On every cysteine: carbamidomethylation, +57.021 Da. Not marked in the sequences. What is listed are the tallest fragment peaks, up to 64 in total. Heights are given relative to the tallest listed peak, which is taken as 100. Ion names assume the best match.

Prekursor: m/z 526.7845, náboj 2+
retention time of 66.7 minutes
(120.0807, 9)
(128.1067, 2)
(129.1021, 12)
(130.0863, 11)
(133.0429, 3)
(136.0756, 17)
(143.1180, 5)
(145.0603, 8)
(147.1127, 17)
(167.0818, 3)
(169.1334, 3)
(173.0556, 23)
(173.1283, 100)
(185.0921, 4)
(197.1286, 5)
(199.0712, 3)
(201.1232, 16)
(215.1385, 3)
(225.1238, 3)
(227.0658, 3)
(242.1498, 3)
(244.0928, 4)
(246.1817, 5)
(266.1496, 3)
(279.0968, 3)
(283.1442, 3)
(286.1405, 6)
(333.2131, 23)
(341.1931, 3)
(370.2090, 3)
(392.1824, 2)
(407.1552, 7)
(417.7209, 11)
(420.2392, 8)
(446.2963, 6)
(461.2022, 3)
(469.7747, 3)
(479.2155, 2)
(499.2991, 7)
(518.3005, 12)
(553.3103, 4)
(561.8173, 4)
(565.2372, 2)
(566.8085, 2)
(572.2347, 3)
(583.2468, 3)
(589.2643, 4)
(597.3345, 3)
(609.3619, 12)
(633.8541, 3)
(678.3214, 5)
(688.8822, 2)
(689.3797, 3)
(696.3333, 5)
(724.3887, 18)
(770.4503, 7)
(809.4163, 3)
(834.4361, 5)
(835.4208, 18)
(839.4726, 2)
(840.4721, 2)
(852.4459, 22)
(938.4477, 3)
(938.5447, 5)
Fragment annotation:
mz,ion
147.1127,y(1) +K
246.1817,y(2) +V
333.2131,y(3) +S
446.2963,y(4) +I
609.3619,y(5) +Y
724.3887,y(6) +D
852.4459,y(7) +Q
201.1232,b(2) +SL
129.1021,y(1)-H2O
130.0863,y(1)-NH3
215.1385,y(4)-NH3^2+
834.4361,y(7)-H2O
835.4208,y(7)-NH3
417.7209,y(7)-H2O^2+
589.2643,b(5)-H2O
173.1283,a(2)
242.1498,internal-LQ
244.0928,internal-QD
279.0968,internal-DY
392.1824,internal-DYI
407.1552,internal-QDY
479.2155,internal-DYIS
136.0756,imm Y
Sequence: SLQDYISVK
ID confidence: confident
Close rivals: none
Chemical formula: C47H77N11O16 | Calculated mass: 1051.5550 Da | Error: -0.5 ppm | Matched intensity: 63% | Bond coverage: 7 of 8 | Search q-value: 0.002 | Neutral mass: 1051.554 Da | Order not shown by the fragments: S1-L2

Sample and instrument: organism=Trichoplusia ni. Sample conditions: strain: High Five cells; material: purified recombinant human UBR4/KCMF1/CALM1 complex with copurified insect proteins; extract: HisTrap affinity and size-exclusion purification. For digestion, trypsin was used. How were the spectra acquired? On Orbitrap Exploris 480, using HCD.